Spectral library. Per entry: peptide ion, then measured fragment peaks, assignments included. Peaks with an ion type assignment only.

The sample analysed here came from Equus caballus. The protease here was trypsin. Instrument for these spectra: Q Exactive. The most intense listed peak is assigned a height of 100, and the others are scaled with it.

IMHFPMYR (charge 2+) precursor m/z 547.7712
{104.054, 8} [M immonium]
{110.072, 100} [H immonium]
{120.082, 31} [F immonium]
{136.076, 33} [Y immonium]
{158.093, 5} [y1-NH3]
{175.120, 29} [y1]
{201.106, 5} [PM-CO internal]
{217.138, 20} [a2]
{229.102, 9} [PM internal]
{241.114, 6} [MH-CO internal]
{257.141, 38} [HF-CO internal]
{269.108, 24} [MH internal]
{285.136, 29} [HF internal]
{321.157, 9} [y2-NH3]
{338.184, 6} [y2]
{364.182, 7} [b3-H2O]
{382.193, 24} [b3]
{392.165, 5} [PMY internal]
{416.177, 7} [MHF internal]
{425.707, 13} [y6++]
{566.278, 95} [y4]
{713.347, 47} [y5]
{850.405, 23} [y6]
Confidence in the match: 99%

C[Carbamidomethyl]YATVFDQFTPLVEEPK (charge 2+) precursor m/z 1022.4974
{120.082, 20} [F immonium]
{129.103, 17} [y1-H2O]
{133.044, 21} [a1]
{136.076, 36} [Y immonium]
{147.113, 10} [y1]
{173.093, 9} [AT internal]
{201.124, 12} [TV internal]
{211.145, 15} [PL internal]
{226.156, 6} [y2-H2O]
{244.167, 48} [y2]
{296.108, 100} [a2]
{310.214, 11} [PLV internal]
{324.103, 50} [b2]
{355.199, 21} [y3-H2O]
{391.162, 10} [FDQ internal]
{395.140, 59} [b3]
{439.256, 12} [PLVE internal]
{478.178, 40} [b4-H2O]
{496.187, 10} [b4]
{502.253, 11} [y4]
{568.301, 23} [PLVEE internal]
{577.247, 13} [b5-H2O]
{811.458, 46} [y7]
{912.505, 13} [y8]
{1059.566, 11} [y9]
{1302.659, 16} [y11]
{1449.729, 24} [y12]
Confidence in the match: 99%

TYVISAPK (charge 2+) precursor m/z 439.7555
{129.103, 30} [y1-H2O]
{130.087, 20} [y1-NH3]
{136.076, 74} [Y immonium]
{147.113, 22} [y1]
{185.165, 9} [VI-CO internal]
{213.160, 7} [VI internal]
{226.156, 12} [y2-H2O]
{237.124, 100} [a2]
{244.166, 58} [y2]
{249.160, 4} [y5-H2O++]
{265.119, 20} [b2]
{282.182, 6} [VIS-H2O internal]
{300.193, 8} [VIS internal]
{315.203, 12} [y3]
{402.235, 11} [y4]
{515.321, 14} [y5]
{614.389, 18} [y6]
Confidence in the match: 99%

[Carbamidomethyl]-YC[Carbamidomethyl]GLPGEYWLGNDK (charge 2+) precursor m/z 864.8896
{129.103, 10} [y1-H2O]
{136.076, 13} [Y immonium]
{147.113, 7} [y1]
{155.082, 5} [PG internal]
{193.098, 100} [a1]
{218.060, 6} [C[Carbamidomethyl]G internal]
{284.125, 11} [PGE internal]
{350.152, 3} [YW internal]
{353.129, 11} [a2]
{376.183, 5} [y3]
{381.123, 18} [b2]
{433.206, 13} [y4]
{438.146, 35} [b3]
{447.189, 12} [PGEY internal]
{523.235, 7} [a4]
{546.290, 16} [y5]
{551.228, 3} [b4]
{633.267, 6} [PGEYW internal]
{732.370, 11} [y6]
{746.352, 8} [PGEYWL internal]
{895.433, 6} [y7]
{1178.551, 36} [y10]
{1348.649, 5} [y12]
Confidence in the match: 85%